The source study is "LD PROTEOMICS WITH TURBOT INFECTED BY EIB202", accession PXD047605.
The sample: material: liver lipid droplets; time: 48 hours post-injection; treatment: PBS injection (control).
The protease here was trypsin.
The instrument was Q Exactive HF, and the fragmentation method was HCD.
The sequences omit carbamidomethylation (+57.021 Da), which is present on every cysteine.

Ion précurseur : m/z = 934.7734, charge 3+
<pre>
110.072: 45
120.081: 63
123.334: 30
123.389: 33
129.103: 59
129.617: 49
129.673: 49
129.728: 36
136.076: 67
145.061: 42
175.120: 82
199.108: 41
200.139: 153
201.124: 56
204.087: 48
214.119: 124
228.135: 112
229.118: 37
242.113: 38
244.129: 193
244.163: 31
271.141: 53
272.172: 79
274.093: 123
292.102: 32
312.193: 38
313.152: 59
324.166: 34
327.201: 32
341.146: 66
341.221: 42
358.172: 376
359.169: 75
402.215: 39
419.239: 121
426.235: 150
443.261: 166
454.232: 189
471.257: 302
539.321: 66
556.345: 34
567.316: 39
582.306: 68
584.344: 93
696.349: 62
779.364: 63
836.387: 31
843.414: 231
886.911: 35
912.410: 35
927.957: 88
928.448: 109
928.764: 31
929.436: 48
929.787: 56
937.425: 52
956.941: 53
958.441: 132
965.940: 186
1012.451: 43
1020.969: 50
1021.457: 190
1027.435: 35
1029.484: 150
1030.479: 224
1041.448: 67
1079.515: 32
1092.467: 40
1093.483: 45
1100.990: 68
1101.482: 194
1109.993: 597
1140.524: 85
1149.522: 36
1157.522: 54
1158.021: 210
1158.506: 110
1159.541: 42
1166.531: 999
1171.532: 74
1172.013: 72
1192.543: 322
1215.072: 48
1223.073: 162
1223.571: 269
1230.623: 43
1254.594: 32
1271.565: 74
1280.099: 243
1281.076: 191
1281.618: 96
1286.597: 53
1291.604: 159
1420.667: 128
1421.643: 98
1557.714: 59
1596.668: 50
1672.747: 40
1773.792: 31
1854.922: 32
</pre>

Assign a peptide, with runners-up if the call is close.
SGVNILCQGTTNHEVYADFNYPFR [near certain, 99%]

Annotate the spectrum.
175.120 y1 +R | 419.239 y3 +PF | 582.306 y4 +Y | 696.349 y5 +N | 843.414 y6 +F | 958.441 y7 +D | 1029.484 y8 +A | 1192.543 y9 +Y | 1291.604 y10 +V | 1420.667 y11 +E | 1557.714 y12 +H | 779.364 y12(2+) | 836.387 y13(2+) +N | 886.911 y14(2+) +T | 937.425 y15(2+) +T | 965.940 y16(2+) +G | 1109.993 y18(2+) +CQ | 1166.531 y19(2+) +L | 1223.073 y20(2+) +I | 1280.099 y21(2+) +N | 145.061 b2 +SG | 244.129 b3 +V | 358.172 b4 +N | 471.257 b5 +I | 584.344 b6 +L | 402.215 y3-NH3 | 1012.451 y8-NH3 | 956.941 y16-H2O(2+) | 1020.969 y17-H2O(2+) | 1021.457 y17-NH3(2+) | 1100.990 y18-H2O(2+) | 1101.482 y18-NH3(2+) | 1157.522 y19-H2O(2+) | 1158.021 y19-NH3(2+) | 1271.565 y21-NH3(2+) | 341.146 b4-NH3 | 454.232 b5-NH3 | 567.316 b6-NH3 | 443.261 a5 | 556.345 a6 | 928.764 prec-H2O(3+) | 200.139 int. NI-CO | 201.124 int. EV-CO | 214.119 int. VN | 228.135 int. NI | 229.118 int. EV | 271.141 int. GVN | 327.201 int. VNI | 341.221 int. NIL | 110.072 immonium H | 120.081 immonium F | 136.076 immonium Y | 1223.571 y20(2+)+i

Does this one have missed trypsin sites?
No missed sites.

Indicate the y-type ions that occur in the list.
y1, y3, y4, y5, y6, y7, y8, y9, y10, y11, y12, y13, y14, y15, y16, y18, y19, y20 and y21.

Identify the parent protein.
MARVEL domain-containing protein (F2P81_011676, A0A6A4SZ95), residues 120 to 143; the same sequence is also encoded elsewhere (other genes: 1).